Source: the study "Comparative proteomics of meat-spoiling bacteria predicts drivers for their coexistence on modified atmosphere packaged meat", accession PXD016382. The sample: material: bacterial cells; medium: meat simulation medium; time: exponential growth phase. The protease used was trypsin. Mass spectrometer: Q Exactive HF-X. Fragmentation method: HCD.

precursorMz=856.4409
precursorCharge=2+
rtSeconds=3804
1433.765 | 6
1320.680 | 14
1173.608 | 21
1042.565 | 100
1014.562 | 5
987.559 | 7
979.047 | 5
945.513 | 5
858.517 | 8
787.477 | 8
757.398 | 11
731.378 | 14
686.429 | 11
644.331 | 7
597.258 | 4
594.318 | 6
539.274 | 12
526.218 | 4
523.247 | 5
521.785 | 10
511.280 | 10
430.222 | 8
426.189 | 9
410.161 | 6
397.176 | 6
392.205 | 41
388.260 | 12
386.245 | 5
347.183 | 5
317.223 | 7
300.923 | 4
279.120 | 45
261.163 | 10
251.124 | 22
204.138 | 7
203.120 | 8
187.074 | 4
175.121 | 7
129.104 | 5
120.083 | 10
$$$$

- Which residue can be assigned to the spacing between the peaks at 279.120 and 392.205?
  The step is 113.085; leucine or isoleucine (L/I) has residue mass 113.084 and matches it.

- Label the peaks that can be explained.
  1042.565: y10
279.120: b2
392.205: b3
251.124: a2
1173.608: y11
1320.680: y12
731.378: y7
539.274: b4
521.785: y10++
261.163: internal-LF
120.083: F immonium
511.280: a4
175.121: y1
1433.765: y13
945.513: y9
523.247: internal-MLFM

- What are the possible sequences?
  FMLFMPTISSGPIDR (confidence 0.99)

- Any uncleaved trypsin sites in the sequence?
  No missed sites.

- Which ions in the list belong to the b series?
  b2, b3 and b4.